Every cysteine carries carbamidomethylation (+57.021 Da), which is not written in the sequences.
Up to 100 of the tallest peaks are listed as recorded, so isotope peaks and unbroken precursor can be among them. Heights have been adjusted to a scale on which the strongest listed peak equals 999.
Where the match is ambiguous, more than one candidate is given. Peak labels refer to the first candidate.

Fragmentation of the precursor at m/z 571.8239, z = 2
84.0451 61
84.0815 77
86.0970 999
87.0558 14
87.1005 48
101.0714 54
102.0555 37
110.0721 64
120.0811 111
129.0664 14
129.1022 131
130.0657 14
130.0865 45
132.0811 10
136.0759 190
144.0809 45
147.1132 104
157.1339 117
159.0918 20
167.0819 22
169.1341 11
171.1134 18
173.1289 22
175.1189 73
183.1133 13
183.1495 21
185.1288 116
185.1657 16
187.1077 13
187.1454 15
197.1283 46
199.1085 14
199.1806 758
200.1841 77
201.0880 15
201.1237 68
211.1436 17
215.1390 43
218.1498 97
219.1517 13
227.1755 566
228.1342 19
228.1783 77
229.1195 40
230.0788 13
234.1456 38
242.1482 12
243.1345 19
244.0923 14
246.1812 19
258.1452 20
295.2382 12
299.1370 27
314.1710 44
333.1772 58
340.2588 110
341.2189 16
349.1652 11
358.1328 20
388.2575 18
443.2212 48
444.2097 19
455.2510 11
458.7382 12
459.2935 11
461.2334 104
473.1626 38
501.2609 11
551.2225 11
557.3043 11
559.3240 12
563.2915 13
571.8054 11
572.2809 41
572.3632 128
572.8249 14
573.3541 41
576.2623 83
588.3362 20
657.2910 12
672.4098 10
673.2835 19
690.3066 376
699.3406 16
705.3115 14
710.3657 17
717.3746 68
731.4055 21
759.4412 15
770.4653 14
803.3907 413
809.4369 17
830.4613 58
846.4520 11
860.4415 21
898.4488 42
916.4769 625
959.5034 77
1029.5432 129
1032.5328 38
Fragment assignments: imm. L/I 86.0970; a2 199.1806; y8 916.4769; b2 227.1755; y7 803.3907; y6 690.3066; y1-18 129.1022; b3 340.2588; y4 461.2334; y1 147.1132; y2 218.1498; y5 576.2623; a2 13C 200.1841; b2 13C 228.1783; imm. K-17 84.0815; y2-17 201.1237; imm. Q-17 84.0451; y3 333.1772; imm. Q 101.0714; y4-18 443.2212; imm. L/I 13C 87.1005; y1-17 130.0865; internal-NDQD 473.1626; internal-NDQ 358.1328; internal-LN 228.1342; y4-17 444.2097; y6-17 673.2835; internal-LLN 341.2189; imm. N 87.0558; internal-DQ 244.0923; internal-ND 230.0788; y2 13C 219.1517; y8(2+) 458.7382
Leading candidate: LLLLNDQDAK (confidence 99%)
Precursor error: -0.9 ppm
Cleavages seen: 8 of 9
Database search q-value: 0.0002
From protein: Actin-like ATPase domain-containing protein (SMACR_05288, A0A8S8ZKZ6)
Residues: 142-151
Organism: Sordaria macrospora
Measured neutral mass: 1141.633 Da
Stretches of unproven order: none

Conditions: The sample derives from Sordaria macrospora. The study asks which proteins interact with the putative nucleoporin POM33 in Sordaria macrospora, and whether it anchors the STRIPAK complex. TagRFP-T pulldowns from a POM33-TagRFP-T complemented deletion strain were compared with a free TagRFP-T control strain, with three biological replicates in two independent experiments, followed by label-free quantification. Sample details: material: mycelium; medium: biomalt maize medium (BMM), liquid; time: 3 days growth; extract: anti-TagRFP-T pulldown, in-gel tryptic digest. The enzyme used for digestion was trypsin. Instrument of acquisition: Q Exactive HF. Where isotope peaks gave a fragment's charge, it was converted to its singly charged m/z.